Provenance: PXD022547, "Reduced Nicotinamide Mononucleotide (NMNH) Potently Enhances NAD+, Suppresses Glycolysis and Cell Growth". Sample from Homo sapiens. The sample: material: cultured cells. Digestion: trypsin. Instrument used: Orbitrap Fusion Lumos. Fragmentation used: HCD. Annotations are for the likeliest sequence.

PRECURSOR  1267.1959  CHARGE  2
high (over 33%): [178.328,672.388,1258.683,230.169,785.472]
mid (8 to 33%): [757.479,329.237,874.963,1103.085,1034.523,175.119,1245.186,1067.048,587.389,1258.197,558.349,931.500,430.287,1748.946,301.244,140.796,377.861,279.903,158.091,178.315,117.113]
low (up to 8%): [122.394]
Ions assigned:
y1-NH3: 158.091
y1: 175.119
tag ion: 230.169
a1: 301.244
b1: 329.237
b2: 430.287
b3: 558.349
y5: 587.389
b4: 672.388
a5: 757.479
b5: 785.472
y13²⁺: 874.963
y14²⁺: 931.500
y9: 1034.523
b15²⁺: 1067.048
y17²⁺: 1103.085
parent-H2O²⁺: 1258.197
parent-NH3²⁺: 1258.683
y13: 1748.946
Best hit: [TMT6plex]-VTQNLPMK[TMT6plex]EGC[Carbamidomethyl]TEVSLLR [firm, 99%]
Mods: a TMT 6/10/11-plex tag on the N-terminus, a TMT 6/10/11-plex tag on K8 and carbamidomethylation on C11
Elemental formula: C103[13C]8H191N27[15N]2O33S2
Theoretical neutral mass: 2532.3810 Da
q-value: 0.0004
Protein match: Heterogeneous nuclear ribonucleoprotein U-like protein 2 (HNRNPUL2, Q1KMD3)
Protein positions: 298-315
Species: Homo sapiens
Order not fixed by the main ion series: P6-E9, G10-E13, V14-S15